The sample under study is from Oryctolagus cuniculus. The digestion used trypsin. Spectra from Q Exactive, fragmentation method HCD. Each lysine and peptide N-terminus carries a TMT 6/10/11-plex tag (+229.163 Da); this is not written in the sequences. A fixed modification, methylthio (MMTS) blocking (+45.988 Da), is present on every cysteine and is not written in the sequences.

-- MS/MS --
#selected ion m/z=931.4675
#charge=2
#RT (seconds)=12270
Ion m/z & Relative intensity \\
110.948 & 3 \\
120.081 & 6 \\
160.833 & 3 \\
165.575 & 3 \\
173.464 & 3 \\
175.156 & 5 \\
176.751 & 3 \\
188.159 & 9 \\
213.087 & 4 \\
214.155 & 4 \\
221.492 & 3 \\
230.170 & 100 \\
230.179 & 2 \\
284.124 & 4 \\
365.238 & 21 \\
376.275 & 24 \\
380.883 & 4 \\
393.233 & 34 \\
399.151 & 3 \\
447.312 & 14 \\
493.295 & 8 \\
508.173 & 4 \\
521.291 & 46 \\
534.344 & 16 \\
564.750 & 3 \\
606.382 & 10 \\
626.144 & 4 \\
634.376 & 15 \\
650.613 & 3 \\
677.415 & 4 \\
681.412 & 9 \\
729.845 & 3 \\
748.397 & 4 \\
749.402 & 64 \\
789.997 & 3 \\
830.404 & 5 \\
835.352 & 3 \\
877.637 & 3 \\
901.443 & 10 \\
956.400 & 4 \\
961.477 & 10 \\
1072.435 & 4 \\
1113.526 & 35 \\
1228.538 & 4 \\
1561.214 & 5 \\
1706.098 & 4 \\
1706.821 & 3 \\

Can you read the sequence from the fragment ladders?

Precursor (2+) at m/z 931.4675: neutral mass 1860.920 Da.

y ladder from the C-terminus, baseline water + proton = 19.018:
y1 376.275: +357.257 = K(+229.16)
y2 447.312: +71.037 = A
y3 534.344: +87.032 = S
y4 681.412: +147.068 = F
y5 830.404: +148.992 = C(+45.99)
y6 901.443: +71.039 = A
y8 1113.526: +212.083 = a mass that would fit D + P
From the last y ion up to MH+: 748.40 = a stretch that the mass alone does not identify

In the b series, reading runs from the N-terminus and begins at a proton (1.007):
b1 393.233: +392.226 = Y with the terminal +229.16
b2 521.291: +128.058 = Q
b3 634.376: +113.085 = L/I
b4 749.402: +115.026 = D
b6 961.477: +212.075 = a mass that would fit D + P

Putting the steps together: YQLD(212.075 Da)ACFSAK. This is not a full sequence. L is written for L/I.

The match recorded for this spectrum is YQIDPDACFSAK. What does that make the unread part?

The gap of 212.075 is PD, calculated 212.080.
Its calculated mass is 1860.916 Da, and the precursor gives 1860.920.

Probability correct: 99%
Peak labels:
y1	376.275
y2	447.312
y3	534.344
y4	681.412
y5	830.404
y6	901.443
y8	1113.526
b1	393.233
b2	521.291
b3	634.376
b4	749.402
b6	961.477
a1	365.238
a2	493.295
a3	606.382
DP internal	213.087
PDA internal	284.124
DPDA internal	399.151
imm(F)	120.081
intact tag	230.170